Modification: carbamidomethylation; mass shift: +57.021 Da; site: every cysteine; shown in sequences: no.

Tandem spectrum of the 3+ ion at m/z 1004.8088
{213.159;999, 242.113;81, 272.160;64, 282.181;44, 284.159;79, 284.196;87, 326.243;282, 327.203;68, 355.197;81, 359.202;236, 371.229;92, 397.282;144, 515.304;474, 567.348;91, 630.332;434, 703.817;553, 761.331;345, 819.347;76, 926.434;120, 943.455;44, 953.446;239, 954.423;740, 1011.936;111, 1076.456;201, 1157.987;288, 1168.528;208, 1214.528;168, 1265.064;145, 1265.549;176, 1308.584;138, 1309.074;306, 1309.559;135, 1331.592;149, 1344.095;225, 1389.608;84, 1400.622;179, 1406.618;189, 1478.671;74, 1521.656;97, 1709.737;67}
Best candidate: LVIASTLYEDGTLDDGEYNPTDDRPSR
Probability correct: 0.99
Modified residues: none
Explained intensity: 78%
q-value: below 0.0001
From protein: DNA-directed RNA polymerases I, II, and III subunit RPABC3 (POLR2H, P52434)
Residues: 58-84
Organism: Homo sapiens
Fragment assignments: 359.202 [y3] | 515.304 [y4] | 630.332 [y5] | 943.455 [y8] | 1406.618 [y12] | 703.817 [y12++] | 1521.656 [y13] | 761.331 [y13++] | 954.423 [y17++] | 1011.936 [y18++] | 1076.456 [y19++] | 1157.987 [y20++] | 1214.528 [y21++] | 1265.064 [y22++] | 1344.095 [y24++] | 1400.622 [y25++] | 213.159 [b2] | 326.243 [b3] | 397.282 [b4] | 926.434 [y8-NH3] | 1331.592 [y11-H2O] | 1389.608 [y12-NH3] | 567.348 [b6-H2O] | 272.160 [internal IAS] | 284.196 [internal VIA]
Probable second peptide in the scan: LSVACFYGGTPYGGQFER (2+, m/z 1004.97): 371.229 [b4] | 953.446 [y8] | 1478.671 [y13] | 1709.737 [y15]

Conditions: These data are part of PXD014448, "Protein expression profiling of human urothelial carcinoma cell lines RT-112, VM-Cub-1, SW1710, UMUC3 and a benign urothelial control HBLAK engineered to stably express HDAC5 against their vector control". organism=Homo sapiens. Experimental condition: strain: VM-CUB-1; material: cultured cells; genotype: empty vector control; health: urothelial carcinoma; medium: DMEM GlutaMAX with 10% fetal calf serum. For digestion, trypsin was used. The instrument in this experiment was Q Exactive; ions were fragmented by HCD.